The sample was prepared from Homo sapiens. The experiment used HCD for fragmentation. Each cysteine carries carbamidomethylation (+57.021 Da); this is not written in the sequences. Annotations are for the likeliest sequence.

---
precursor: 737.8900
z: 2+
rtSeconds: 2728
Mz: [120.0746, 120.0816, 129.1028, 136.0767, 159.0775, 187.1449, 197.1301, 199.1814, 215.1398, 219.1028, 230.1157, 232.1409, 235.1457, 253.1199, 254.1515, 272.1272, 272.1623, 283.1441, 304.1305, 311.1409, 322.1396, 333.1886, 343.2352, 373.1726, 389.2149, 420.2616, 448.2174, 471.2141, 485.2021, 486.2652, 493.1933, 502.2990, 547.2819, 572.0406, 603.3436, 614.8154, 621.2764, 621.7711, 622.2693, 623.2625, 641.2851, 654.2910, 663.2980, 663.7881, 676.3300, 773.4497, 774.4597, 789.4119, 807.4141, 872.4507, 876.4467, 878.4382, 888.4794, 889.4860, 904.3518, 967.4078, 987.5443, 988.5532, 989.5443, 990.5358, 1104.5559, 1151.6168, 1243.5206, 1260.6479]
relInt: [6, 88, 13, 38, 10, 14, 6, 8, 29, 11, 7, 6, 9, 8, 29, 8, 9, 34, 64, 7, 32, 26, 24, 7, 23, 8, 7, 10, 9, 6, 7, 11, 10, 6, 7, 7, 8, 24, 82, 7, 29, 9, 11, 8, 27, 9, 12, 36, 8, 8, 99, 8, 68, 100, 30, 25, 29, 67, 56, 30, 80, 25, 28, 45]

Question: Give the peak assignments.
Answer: y2 +GR = 232.1409, y3 +T = 333.1886, y4 +D = 448.2174, y5 +V = 547.2819, y6 +E = 676.3300, y7 +L = 789.4119, y8 +S = 876.4467, y10 +DI = 1104.5559, y12 +GV = 1260.6479, b2 +LT = 215.1398, b3 +G = 272.1623, b2-H2O = 197.1301, b3-H2O = 254.1515, a2 = 187.1449, internal GVD = 272.1272, internal TGVD = 373.1726

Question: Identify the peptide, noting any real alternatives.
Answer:
#1 LTGVDISLEVDTGR	fairly high, 90%

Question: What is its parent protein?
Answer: Protein-arginine deiminase type-1 (PADI1, Q9ULC6), residues 112 to 125.

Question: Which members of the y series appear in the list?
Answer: y2, y3, y4, y5, y6, y7, y8, y10 and y12.

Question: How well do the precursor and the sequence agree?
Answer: Since the calculated m/z is 737.8910, the error works out to -1.4 ppm.